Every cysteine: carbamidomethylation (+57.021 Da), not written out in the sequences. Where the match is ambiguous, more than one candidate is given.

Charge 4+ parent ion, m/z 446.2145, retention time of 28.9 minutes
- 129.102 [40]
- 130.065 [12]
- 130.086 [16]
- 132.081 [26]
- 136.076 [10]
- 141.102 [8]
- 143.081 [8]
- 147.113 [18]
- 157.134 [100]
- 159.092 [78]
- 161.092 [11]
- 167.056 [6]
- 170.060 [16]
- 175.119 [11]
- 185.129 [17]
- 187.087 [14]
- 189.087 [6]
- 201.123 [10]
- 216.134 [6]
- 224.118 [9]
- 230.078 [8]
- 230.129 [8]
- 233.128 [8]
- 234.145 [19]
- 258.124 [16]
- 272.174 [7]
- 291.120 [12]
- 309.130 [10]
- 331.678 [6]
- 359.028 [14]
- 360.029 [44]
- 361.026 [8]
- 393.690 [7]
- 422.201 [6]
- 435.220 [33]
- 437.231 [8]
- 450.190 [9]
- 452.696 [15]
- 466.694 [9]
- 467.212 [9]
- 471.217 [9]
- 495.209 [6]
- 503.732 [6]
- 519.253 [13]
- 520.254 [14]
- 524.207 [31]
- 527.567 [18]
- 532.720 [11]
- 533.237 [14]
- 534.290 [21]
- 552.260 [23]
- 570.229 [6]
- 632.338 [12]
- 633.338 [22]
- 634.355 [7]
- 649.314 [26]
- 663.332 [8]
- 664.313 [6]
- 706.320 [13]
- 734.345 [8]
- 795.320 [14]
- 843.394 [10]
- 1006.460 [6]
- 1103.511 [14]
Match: ALWGNHPYGHDVGGSSK (0.99)
Cleavages seen: 12 of 16 | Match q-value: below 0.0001 | Protein match: Peptidase, M16 (Pitrilysin) family (MXAN_3713, Q1D624) | Protein's organism: Myxococcus xanthus | Observed mass: 1780.829 Da
Fragment annotation: 129.102 -> y1-H2O+; 130.086 -> y1-NH3+; 136.076 -> imm(Y); 147.113 -> y1+; 157.134 -> a2+; 159.092 -> imm(W); 161.092 -> y3++; 185.129 -> b2+; 216.134 -> y2-H2O+; 234.145 -> y2+; 309.130 -> int GNH; 393.690 -> y8++; 422.201 -> y9++; 435.220 -> y5+; 471.217 -> y14+++; 495.209 -> int WGNH; 503.732 -> y10++; 534.290 -> y6+; 552.260 -> y11++; 570.229 -> int PYGHD; 649.314 -> y7+; 706.320 -> y14++; 843.394 -> y9+; 1006.460 -> y10+; 1103.511 -> y11+

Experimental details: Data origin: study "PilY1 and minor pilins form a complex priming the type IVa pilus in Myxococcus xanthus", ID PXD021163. The sample comes from Myxococcus xanthus DK 1622. Sample details: strain: DK1622 derivative. The peptides result from digestion with trypsin. The peptides were measured on Q Exactive.